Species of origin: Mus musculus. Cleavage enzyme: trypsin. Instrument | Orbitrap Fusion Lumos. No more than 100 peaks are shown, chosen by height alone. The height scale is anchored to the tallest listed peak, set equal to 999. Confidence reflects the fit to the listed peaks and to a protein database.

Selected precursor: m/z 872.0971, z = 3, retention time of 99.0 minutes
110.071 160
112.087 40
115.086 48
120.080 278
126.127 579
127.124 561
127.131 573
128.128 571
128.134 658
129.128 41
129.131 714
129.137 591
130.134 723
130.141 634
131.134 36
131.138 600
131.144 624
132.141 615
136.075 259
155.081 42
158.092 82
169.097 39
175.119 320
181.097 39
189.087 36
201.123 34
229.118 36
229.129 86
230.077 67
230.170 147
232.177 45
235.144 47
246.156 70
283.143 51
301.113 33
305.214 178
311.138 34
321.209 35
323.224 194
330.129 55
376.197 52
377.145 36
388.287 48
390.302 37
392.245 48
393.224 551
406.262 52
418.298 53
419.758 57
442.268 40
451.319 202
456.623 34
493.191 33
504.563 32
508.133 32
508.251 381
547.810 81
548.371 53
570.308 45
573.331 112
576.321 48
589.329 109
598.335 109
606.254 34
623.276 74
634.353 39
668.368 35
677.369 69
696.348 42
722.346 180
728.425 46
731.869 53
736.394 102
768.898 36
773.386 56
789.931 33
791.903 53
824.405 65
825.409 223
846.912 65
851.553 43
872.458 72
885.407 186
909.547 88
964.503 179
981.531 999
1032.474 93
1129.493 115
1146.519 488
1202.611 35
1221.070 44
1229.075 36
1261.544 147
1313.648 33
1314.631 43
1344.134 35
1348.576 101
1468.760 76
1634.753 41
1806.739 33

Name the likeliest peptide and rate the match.
(+304.21)-REYLDLTASN(+0.98)NFYVDDFAR (confident, 99%)

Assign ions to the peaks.
112.09  Imm-R-NH3
120.08  Imm-F
126.13  reporter ion
127.12  reporter ion
127.13  reporter ion
128.13  reporter ion
128.13  reporter ion
129.13  reporter ion
129.13  reporter ion
129.14  reporter ion
130.13  reporter ion
130.14  reporter ion
131.13  reporter ion
131.14  reporter ion
131.14  reporter ion
132.14  reporter ion
136.08  Imm-Y
158.09  y(1)-NH3
175.12  y(1)
201.12  int LD-CO
229.12  int LD
229.13  y(2)-NH3
230.08  int N(+0.98)N
246.16  y(2)
283.14  int FY-CO
305.21  whole tag
311.14  int FY
330.13  int VDD
376.20  y(3)-NH3
377.15  int N(+0.98)NF
393.22  y(3)
493.19  int YVDD
508.25  y(4)
547.81  b(6)++
573.33  b(2)-NH3
589.33  b(7)-H2O++
598.34  b(7)++
606.25  y(5)-NH3
623.28  y(5)
668.37  b(9)-H2O++
677.37  b(9)++
722.35  y(6)
736.39  b(3)-NH3
791.90  b(11)++
885.41  y(7)
964.50  b(5)-NH3
981.53  b(5)
1032.47  y(8)
1129.49  y(9)-NH3
1146.52  y(9)
1261.54  y(10)
1348.58  y(11)
1468.76  b(10)

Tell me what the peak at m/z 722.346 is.
Peak at m/z 722.346, assigned y(6): the last 6 residues (VDDFAR), charge 1+.

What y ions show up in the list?
y1, y2, y3, y4, y5, y6, y7, y8, y9, y10 and y11.